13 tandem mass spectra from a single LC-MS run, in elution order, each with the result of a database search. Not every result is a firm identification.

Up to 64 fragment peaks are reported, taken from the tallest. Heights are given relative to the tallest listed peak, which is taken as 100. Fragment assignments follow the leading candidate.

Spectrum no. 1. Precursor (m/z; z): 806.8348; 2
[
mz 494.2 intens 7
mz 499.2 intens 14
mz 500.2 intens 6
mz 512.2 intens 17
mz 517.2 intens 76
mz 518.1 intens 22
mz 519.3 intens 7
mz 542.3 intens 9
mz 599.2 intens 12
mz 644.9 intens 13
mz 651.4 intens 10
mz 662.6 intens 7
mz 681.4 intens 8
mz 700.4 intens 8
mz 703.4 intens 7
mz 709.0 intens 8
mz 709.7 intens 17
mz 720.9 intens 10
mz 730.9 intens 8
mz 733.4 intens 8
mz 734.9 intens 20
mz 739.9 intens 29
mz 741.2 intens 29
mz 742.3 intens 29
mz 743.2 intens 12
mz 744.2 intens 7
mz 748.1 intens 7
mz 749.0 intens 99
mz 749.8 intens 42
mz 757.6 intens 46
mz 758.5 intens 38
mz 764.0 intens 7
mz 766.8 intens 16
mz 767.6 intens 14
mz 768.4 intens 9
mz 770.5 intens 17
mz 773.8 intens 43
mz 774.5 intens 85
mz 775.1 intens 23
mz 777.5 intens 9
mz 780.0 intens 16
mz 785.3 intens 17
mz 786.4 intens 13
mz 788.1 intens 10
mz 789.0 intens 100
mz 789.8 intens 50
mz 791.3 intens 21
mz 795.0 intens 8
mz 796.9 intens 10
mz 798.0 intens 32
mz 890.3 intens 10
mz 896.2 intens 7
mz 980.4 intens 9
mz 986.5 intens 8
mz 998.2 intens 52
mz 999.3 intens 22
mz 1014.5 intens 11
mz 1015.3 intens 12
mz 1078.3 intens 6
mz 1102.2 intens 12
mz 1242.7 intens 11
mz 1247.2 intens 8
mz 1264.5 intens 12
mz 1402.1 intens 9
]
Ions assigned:
y5 517.2
b10-H3PO4 998.2
parent-H3PO4^2+ 757.6
parent-H2O^2+ 798.0
y5 isotope 518.1
b10-H3PO4 isotope 999.3
b5 512.2
y7 785.3
b6 599.2
b12 1264.5
y9 1014.5
b7 700.4
b12-NH3 1247.2
b5-H2O 494.2
y8-NH3 896.2
b10-H2O 1078.3
Shortlist: {"HDTSASTQST(+79.97)PASSR": 0.55, "HDTSASTQS(+79.97)TPASSR": 0.20}
The peaks do not settle the modification site.
Neutral mass: 1611.655 Da

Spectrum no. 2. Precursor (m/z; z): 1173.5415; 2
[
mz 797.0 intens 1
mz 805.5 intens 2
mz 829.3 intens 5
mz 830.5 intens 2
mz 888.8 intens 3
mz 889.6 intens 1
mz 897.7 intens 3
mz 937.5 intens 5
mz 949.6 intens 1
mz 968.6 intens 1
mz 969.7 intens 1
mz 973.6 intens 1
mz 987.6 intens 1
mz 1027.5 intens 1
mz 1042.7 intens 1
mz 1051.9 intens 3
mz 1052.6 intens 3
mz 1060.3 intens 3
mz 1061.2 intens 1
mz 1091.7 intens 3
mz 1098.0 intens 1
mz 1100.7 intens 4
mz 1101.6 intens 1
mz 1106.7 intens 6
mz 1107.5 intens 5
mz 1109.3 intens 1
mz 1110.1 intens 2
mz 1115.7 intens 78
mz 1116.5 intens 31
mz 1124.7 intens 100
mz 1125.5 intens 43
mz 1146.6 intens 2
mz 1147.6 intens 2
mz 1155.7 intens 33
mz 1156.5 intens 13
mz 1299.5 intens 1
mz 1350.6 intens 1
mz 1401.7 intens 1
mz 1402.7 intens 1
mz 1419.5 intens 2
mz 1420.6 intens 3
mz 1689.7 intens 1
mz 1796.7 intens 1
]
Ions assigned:
parent-H3PO4^2+ 1124.7
y7 829.3
y17^2+ 937.5
y21-H3PO4^2+ 1060.3
b15-H3PO4 1419.5
y7 isotope 830.5
Shortlist: {"ENSAAPSPGRPQSAS(+79.97)PAKEEQK": 0.60, "ENSAAPS(+79.97)PGRPQSASPAKEEQK": 0.30}
The peaks do not settle the modification site.
Neutral mass: 2345.068 Da

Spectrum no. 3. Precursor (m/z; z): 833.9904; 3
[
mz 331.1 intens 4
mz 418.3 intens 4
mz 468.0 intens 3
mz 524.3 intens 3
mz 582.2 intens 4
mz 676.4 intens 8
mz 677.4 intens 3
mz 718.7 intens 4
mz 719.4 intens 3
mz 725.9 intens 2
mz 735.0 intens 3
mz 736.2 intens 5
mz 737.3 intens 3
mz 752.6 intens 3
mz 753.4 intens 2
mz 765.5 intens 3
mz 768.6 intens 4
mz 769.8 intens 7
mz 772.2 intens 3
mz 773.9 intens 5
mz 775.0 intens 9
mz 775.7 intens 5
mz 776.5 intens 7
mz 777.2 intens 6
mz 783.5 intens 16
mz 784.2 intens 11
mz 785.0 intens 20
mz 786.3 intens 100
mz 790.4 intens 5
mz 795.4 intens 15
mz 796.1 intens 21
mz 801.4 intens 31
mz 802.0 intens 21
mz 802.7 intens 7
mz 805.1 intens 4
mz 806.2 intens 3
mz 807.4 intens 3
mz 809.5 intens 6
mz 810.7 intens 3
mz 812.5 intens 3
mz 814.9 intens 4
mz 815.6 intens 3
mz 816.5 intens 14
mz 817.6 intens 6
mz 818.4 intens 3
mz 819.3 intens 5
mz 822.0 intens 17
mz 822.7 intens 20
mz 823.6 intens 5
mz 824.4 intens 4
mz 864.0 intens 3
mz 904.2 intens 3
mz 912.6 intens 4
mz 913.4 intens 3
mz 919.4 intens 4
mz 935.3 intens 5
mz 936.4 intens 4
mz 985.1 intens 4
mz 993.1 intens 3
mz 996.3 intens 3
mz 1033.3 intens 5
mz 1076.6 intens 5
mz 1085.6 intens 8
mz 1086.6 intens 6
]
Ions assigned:
parent-H3PO4^3+ 801.4
b14^2+ 783.5
b15-H3PO4^2+ 784.2
b20^2+ 1085.6
y7 676.4
y9 935.3
y3 331.1
y4 418.3
y9 isotope 936.4
y7 isotope 677.4
b19-H3PO4^2+ 993.1
b16-H3PO4^2+ 864.0
b9 996.3
Shortlist: {"HTPNTSDNEGS(+79.97)DTEVC(+57.02)GSNSPSK": 0.70, "HTPNTSDNEGSDT(+79.97)EVC(+57.02)GSNSPSK": 0.15}
The peaks do not settle the modification site.
Neutral mass: 2498.949 Da

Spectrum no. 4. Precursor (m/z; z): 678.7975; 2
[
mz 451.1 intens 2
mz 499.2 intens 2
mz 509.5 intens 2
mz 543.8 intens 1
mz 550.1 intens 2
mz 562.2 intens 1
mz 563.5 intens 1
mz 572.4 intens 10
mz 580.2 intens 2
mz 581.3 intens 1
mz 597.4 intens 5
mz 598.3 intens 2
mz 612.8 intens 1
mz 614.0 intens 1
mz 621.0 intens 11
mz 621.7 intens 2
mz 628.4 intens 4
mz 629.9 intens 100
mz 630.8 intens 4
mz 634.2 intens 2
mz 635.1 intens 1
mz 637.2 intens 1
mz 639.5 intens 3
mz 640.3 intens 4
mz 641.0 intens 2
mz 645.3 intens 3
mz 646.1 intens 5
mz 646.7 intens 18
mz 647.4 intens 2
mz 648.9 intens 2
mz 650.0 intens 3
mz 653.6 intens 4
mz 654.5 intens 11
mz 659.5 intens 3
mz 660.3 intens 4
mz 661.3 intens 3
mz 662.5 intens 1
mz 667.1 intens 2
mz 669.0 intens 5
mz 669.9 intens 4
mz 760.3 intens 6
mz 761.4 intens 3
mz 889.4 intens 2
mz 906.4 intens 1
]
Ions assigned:
parent-H3PO4^2+ 629.9
y10-H3PO4^2+ 572.4
y6 760.3
b5 597.4
y5-H2O 645.3
y6 isotope 761.4
b5-NH3 580.2
b5 isotope 598.3
b5-H3PO4 499.2
b5-NH3 isotope 581.3
Shortlist: {"DGS(+79.97)KEPIVEM(+15.99)R": 0.99}
Formula: C52H90N15O23PS | Mass error: +0.9 ppm | Intensity explained: 53% | Neutral mass: 1355.580 Da

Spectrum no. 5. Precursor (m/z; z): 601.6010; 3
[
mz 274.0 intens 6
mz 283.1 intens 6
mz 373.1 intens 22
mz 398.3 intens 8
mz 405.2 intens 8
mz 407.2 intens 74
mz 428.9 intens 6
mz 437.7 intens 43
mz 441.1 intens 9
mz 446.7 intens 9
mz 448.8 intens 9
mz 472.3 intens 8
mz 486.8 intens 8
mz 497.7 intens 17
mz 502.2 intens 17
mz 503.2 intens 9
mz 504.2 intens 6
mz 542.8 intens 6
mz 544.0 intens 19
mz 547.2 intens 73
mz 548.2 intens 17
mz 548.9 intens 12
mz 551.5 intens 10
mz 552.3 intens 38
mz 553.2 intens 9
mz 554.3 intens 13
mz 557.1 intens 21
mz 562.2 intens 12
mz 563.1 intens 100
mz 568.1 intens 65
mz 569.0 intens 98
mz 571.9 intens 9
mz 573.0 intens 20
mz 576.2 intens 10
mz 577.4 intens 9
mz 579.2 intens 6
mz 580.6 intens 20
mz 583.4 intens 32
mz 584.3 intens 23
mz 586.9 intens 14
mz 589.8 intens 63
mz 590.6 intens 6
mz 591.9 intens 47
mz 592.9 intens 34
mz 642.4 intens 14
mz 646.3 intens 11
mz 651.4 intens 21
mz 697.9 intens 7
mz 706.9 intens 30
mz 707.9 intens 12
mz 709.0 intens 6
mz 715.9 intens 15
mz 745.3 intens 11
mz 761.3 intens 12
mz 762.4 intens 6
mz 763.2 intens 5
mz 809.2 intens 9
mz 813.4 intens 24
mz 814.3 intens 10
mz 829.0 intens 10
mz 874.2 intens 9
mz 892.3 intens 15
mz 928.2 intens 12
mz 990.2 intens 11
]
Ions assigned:
parent-H3PO4^3+ 569.0
y7^2+ 407.2
b10-H2O^2+ 591.9
b12-H2O^2+ 706.9
y7 813.4
y3 373.1
b11^2+ 651.4
y4 502.2
y8^2+ 497.7
b12^2+ 715.9
b8-H3PO4 892.3
b11-H2O^2+ 642.4
b5-NH3 562.2
b8 990.2
y7 isotope 814.3
b14^2+ 829.0
b8-H3PO4^2+ 446.7
y8-H3PO4^2+ 448.8
b7 809.2
b7^2+ 405.2
b8-H2O^2+ 486.8
b5 579.2
Shortlist: {"HTEPNETT(+79.97)PLTEPEK": 0.98}
Formula: C73H116N19O32P | Mass error: +2.2 ppm | Intensity explained: 37% | Neutral mass: 1801.781 Da

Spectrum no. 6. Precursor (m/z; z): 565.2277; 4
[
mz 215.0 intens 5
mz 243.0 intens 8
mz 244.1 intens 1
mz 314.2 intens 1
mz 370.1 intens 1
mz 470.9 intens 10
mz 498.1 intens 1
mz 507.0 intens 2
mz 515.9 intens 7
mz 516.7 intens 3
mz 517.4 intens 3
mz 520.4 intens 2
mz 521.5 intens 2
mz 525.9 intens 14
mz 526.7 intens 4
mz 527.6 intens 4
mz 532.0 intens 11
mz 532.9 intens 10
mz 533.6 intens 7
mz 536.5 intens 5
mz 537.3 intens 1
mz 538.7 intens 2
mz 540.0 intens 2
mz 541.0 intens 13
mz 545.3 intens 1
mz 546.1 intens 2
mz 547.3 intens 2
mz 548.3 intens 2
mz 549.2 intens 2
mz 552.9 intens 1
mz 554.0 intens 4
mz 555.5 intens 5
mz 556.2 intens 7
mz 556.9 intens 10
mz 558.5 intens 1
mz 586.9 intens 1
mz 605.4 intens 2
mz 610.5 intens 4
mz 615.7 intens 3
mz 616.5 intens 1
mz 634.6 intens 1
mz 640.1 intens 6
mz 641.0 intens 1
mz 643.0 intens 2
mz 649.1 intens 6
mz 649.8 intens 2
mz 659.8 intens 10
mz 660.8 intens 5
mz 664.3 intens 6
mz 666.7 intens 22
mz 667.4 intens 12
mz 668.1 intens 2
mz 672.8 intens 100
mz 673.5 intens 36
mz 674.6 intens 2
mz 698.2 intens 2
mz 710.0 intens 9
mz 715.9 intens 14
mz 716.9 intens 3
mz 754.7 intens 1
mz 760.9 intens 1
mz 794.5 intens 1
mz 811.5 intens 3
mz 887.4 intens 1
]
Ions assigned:
y18^3+ 672.8
y19^3+ 715.9
y9^2+ 525.9
parent-H3PO4^4+ 541.0
b9^2+ 470.9
y11^2+ 659.8
b2 243.0
b10^2+ 536.5
y14^2+ 811.5
Shortlist: {"LEAVSHTSDMHC(+57.02)GYGDS(+79.97)PSK": 0.90, "LEAVSHTSDMHC(+57.02)GYGDSPS(+79.97)K": 0.10}
The peaks do not settle the modification site.
Formula: C89H137N26O37PS2 | Mass error: -0.0 ppm | Intensity explained: 42% | Neutral mass: 2256.882 Da

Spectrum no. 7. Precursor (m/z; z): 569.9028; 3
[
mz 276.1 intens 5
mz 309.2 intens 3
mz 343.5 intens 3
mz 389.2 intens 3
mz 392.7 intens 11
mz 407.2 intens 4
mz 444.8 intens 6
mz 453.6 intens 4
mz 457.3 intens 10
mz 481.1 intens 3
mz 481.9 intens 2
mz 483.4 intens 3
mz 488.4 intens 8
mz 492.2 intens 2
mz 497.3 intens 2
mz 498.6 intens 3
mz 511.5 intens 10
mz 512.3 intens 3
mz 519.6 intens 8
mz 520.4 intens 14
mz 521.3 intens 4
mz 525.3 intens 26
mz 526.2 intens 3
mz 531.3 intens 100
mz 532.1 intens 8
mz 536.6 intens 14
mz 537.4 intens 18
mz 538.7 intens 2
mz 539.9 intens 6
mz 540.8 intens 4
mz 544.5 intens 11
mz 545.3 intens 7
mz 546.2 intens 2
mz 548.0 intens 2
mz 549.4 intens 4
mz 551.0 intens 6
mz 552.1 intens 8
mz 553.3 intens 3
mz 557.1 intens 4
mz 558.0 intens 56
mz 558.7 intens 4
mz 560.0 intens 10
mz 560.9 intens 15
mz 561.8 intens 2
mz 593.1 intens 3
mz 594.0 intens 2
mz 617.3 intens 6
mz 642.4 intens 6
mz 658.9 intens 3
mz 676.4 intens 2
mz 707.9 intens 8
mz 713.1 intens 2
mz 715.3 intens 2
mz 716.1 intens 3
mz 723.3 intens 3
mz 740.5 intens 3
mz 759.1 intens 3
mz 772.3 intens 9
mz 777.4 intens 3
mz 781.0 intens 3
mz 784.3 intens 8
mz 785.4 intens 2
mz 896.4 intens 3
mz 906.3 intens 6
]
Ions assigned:
y4 520.4
y6^2+ 392.7
y7^2+ 457.3
b13-H2O^2+ 772.3
b12-H2O^2+ 707.9
y6 784.3
y5 617.3
y2 276.1
y4 isotope 521.3
y9^2+ 549.4
y3 407.2
b9-H3PO4^2+ 497.3
y11^2+ 676.4
y6 isotope 785.4
Shortlist: {"EVKSS(+79.97)PSES(+79.97)PLMEK": 0.65, "EVKS(+79.97)SPSES(+79.97)PLMEK": 0.25, "EVKSSPS(+79.97)ES(+79.97)PLMEK": 0.05}
The peaks do not settle the modification site.
Neutral mass: 1706.687 Da

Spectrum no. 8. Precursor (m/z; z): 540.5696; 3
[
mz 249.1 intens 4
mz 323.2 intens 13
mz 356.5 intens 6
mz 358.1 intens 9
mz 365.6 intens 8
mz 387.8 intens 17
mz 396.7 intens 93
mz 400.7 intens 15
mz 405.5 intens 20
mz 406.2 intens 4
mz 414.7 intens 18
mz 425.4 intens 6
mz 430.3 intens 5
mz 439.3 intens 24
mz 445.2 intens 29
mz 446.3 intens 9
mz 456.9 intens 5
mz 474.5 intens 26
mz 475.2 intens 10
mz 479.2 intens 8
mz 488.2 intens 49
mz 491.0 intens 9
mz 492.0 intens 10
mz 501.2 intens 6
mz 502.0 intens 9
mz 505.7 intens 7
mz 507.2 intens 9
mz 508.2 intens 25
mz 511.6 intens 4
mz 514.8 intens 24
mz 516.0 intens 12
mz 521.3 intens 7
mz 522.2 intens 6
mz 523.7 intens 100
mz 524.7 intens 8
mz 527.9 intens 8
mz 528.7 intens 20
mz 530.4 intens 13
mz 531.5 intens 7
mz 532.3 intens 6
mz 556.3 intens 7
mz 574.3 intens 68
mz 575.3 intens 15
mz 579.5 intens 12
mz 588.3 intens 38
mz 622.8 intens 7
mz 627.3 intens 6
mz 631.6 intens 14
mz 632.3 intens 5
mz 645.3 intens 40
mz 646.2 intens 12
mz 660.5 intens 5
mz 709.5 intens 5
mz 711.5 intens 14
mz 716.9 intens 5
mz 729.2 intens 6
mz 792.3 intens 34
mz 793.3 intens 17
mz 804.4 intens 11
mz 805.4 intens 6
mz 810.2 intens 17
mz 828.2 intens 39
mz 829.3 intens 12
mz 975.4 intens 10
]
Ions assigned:
b10^2+ 523.7
y8^2+ 396.7
y6 574.3
b9^2+ 488.2
y7 645.3
b8 828.2
b11^2+ 588.3
y8 792.3
y5 445.2
parent-H3PO4^3+ 508.2
b10-H2O^2+ 514.8
b9-H3PO4^2+ 439.3
b8^2+ 414.7
y8-H2O^2+ 387.8
y8 isotope 793.3
b8-H2O 810.2
y6 isotope 575.3
b12^2+ or b13-H3PO4^2+ 631.6
y7^2+ 323.2
y7 isotope 646.2
b8 isotope 829.3
b5 475.2
b9 975.4
y4 358.1
b8-H3PO4^2+ or b7^2+ 365.6
b9-H2O^2+ 479.2
y6-H2O 556.3
b12-H2O^2+ 622.8
y7-H2O 627.3
b7 729.2
Shortlist: {"KDSGSS(+79.97)SVFAESPGGK": 0.50, "KDS(+79.97)GSSSVFAESPGGK": 0.25, "KDSGS(+79.97)SSVFAESPGGK": 0.25}
The peaks do not settle the modification site.
Neutral mass: 1618.687 Da

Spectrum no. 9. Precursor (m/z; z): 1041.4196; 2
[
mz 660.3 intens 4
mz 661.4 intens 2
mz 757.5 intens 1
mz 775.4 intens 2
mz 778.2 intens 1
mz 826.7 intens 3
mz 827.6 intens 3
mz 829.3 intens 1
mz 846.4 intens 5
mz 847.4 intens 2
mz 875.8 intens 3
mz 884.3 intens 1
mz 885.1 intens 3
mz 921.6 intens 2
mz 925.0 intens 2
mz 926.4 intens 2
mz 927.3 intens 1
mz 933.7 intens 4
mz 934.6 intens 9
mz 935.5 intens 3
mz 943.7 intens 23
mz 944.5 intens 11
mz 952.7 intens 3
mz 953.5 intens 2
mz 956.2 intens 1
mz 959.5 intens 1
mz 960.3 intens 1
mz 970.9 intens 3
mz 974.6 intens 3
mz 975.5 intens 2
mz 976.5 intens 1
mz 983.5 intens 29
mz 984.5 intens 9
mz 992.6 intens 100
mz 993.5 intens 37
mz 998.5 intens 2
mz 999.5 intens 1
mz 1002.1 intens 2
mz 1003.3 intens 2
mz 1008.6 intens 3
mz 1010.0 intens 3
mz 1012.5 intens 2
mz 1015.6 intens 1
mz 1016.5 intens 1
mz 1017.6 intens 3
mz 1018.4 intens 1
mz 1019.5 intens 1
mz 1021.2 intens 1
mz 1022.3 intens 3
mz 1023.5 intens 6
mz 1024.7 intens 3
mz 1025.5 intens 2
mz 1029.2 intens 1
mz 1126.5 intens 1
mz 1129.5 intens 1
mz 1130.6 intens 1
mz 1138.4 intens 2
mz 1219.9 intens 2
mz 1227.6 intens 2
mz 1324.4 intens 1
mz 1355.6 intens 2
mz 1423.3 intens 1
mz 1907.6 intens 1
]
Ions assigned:
parent-H3PO4^2+ 992.6
y7 846.4
y5 660.3
y14^2+ 875.8
y10 1227.6
y5 isotope 661.4
y6 775.4
y7 isotope 847.4
b10-H3PO4 1138.4
y10-H3PO4 1129.5
b12-H3PO4 1324.4
Shortlist: {"TDDVS(+79.97)EKTS(+79.97)LADQEEVR": 0.85, "TDDVS(+79.97)EKT(+79.97)SLADQEEVR": 0.10}
The peaks do not settle the modification site.
Formula: C77H130N22O41P2 | Mass error: +0.4 ppm | Intensity explained: 37% | Neutral mass: 2080.825 Da

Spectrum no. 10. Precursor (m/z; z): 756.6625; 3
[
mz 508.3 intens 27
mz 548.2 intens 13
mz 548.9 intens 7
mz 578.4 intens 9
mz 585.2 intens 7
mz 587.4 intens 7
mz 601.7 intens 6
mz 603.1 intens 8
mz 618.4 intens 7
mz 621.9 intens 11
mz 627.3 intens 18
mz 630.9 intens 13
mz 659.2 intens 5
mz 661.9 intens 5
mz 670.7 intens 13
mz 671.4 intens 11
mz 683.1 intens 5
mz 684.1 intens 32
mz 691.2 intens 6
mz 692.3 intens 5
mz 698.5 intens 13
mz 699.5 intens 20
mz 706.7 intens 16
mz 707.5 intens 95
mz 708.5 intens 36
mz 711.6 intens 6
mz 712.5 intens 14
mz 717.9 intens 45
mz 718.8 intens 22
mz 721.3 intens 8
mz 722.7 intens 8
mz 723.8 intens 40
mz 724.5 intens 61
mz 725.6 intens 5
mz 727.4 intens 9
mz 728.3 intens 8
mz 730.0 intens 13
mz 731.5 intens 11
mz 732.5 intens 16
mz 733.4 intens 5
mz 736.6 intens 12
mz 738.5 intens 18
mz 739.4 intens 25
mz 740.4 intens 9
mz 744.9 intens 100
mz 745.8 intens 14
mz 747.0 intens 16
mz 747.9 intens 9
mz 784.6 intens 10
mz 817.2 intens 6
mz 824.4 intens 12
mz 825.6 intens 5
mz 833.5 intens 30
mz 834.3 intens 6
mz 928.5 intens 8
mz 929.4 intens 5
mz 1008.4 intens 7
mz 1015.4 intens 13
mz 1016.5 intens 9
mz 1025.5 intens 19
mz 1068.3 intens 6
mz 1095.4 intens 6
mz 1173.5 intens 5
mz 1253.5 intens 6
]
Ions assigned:
parent-H3PO4^3+ 723.8
y15^2+ 833.5
b10^2+ 508.3
b10 1015.4
y12^2+ 670.7
y12-H3PO4^2+ 621.9
y15-H3PO4^2+ or y14^2+ 784.6
y13^2+ 727.4
b10 isotope 1016.5
y11-H3PO4^2+ or b12-H2O^2+ 578.4
b6 603.1
b9 928.5
b6-H2O 585.2
b12^2+ 587.4
y11 1253.5
y9 1095.4
y12-H2O^2+ 661.9
b9 isotope 929.4
b12 1173.5
Shortlist: {"SLSNSNPDISGTPTS(+79.97)PDDEVR": 0.45, "SLSNSNPDIS(+79.97)GTPTSPDDEVR": 0.15, "SLSNSNPDISGTPT(+79.97)SPDDEVR": 0.15}
The peaks do not settle the modification site.
Neutral mass: 2266.966 Da

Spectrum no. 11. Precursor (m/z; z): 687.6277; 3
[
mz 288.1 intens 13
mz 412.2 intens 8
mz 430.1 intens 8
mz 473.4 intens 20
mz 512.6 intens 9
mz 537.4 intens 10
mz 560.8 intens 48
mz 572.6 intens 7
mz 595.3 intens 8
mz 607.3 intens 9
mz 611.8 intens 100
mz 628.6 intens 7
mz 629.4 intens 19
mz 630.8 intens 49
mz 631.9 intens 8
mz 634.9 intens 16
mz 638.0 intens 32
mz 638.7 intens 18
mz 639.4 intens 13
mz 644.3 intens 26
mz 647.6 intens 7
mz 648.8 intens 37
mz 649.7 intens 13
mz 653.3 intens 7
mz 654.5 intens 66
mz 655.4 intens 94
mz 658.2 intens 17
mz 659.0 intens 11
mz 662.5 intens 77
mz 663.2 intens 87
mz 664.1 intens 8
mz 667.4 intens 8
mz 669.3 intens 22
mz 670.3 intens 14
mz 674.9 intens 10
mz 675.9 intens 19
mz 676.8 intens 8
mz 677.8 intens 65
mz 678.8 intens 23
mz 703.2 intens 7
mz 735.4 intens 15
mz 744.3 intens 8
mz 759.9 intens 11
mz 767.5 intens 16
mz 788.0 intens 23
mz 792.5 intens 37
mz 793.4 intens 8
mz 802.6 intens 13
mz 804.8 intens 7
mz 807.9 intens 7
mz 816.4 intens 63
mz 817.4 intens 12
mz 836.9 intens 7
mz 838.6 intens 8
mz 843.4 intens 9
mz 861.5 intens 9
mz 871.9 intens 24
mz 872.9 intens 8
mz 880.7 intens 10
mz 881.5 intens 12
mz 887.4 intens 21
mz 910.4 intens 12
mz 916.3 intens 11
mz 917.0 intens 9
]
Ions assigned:
parent-H3PO4^3+ 655.4
y14^2+ 816.4
y11-H3PO4^2+ 630.8
y9^2+ 560.8
y10^2+ 644.3
y13^2+ 788.0
b17^2+ 887.4
y14-H3PO4^2+ 767.5
y2 288.1
y16^2+ 916.3
y15^2+ 880.7
b10-H3PO4 843.4
b5 or y10^3+ 430.1
y10-H3PO4^2+ 595.3
y12^2+ 744.3
b5-H2O 412.2
b17-H3PO4^2+ 838.6
b8 703.2
Shortlist: {"ASAAEGSEAS(+79.97)PPS(+79.97)LRSDLR": 0.55, "ASAAEGSEAS(+79.97)PPSLRS(+79.97)DLR": 0.45}
The peaks do not settle the modification site.
Neutral mass: 2059.861 Da

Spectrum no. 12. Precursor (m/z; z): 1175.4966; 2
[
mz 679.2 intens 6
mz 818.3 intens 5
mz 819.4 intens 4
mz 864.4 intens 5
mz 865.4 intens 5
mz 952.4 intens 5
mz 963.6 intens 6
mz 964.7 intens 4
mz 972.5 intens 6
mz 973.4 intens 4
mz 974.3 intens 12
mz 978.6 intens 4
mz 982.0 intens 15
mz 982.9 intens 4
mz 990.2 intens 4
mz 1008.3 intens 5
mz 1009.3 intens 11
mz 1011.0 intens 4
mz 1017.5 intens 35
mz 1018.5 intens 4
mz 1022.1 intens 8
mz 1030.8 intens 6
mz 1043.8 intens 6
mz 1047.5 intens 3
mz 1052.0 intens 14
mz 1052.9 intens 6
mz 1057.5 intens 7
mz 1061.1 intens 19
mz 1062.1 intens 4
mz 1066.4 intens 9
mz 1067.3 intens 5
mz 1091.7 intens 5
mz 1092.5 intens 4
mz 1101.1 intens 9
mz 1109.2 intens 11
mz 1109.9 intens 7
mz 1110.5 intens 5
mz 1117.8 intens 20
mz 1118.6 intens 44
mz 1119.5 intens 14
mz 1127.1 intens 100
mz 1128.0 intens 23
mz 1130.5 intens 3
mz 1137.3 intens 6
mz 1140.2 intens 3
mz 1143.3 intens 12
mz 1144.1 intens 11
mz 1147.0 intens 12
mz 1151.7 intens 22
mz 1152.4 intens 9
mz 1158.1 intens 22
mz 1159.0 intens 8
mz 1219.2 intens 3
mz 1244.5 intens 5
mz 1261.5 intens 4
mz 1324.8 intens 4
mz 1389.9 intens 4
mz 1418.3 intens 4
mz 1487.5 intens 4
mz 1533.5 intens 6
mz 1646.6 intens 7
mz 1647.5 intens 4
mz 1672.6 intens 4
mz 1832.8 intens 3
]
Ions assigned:
b6 679.2
y10-H2O 972.5
y8 818.3
b8 864.4
y21^2+ 1140.2
Shortlist: {"AHNLQDGQLS(+79.97)DTGDLGEDIASN": 0.90, "AHNLQDGQLSDT(+79.97)GDLGEDIASN": 0.05}
The peaks do not settle the modification site.
Formula: C91H145N28O43P | Mass error: +1.2 ppm | Intensity explained: 4% | Neutral mass: 2348.979 Da

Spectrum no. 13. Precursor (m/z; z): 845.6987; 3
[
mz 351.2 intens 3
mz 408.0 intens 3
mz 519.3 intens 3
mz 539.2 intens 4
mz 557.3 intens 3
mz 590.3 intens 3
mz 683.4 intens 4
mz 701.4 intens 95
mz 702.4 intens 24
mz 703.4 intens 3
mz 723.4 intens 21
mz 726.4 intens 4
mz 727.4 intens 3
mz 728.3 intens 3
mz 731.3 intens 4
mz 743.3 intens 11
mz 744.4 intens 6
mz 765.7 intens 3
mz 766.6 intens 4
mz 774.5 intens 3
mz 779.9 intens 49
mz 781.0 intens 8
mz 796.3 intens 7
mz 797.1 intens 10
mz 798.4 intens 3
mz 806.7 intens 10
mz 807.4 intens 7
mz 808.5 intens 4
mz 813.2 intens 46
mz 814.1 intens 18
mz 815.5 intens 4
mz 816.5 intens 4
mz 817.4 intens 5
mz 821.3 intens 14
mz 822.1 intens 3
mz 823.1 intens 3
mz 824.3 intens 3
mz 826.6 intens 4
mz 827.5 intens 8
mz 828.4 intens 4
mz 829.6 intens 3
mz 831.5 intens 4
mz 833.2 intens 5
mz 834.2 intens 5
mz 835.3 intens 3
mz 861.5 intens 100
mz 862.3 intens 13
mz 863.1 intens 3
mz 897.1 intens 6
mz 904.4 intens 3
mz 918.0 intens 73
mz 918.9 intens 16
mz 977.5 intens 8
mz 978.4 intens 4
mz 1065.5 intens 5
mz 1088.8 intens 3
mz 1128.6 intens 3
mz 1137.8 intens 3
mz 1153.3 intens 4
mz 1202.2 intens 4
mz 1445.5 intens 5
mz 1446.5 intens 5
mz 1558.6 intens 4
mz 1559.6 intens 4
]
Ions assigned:
b14^2+ 861.5
y6 701.4
b15^2+ 918.0
b13^2+ 779.9
parent-H3PO4^3+ 813.2
y6 isotope 702.4
b12^2+ 723.4
y8 977.5
b12 1445.5
b12 isotope 1446.5
b7-NH3 833.2
y8 isotope 978.4
b13 isotope 1559.6
y6-H2O 683.4
b13 1558.6
y6^2+ 351.2
b8-NH3 904.4
Shortlist: {"(-17.03)-QNS(+79.97)ATERADS(+79.97)IEIYIPEAQTR": 0.75, "(-17.03)-QNSAT(+79.97)ERADS(+79.97)IEIYIPEAQTR": 0.10, "(-17.03)-QNS(+79.97)AT(+79.97)ERADSIEIYIPEAQTR": 0.05}
The peaks do not settle the modification site.
Neutral mass: 2534.074 Da

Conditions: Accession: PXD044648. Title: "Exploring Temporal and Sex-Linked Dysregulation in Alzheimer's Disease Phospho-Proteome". In terms of species, the sample is from Mus musculus. Global hippocampal phosphoproteome profiling of the 5XFAD familial Alzheimer's disease mouse model versus wild-type mice across three ages (three, six and nine months) with equal numbers of males and females. These runs belong to the nine-month time point. Sample conditions: material: hippocampus; time: 9 months of age; extract: TiO2-enriched phosphopeptides. Protease for the digest: trypsin. Acquired on LTQ Orbitrap Elite with CID. Low-resolution MS/MS; allow 0.5 m/z on fragment masses.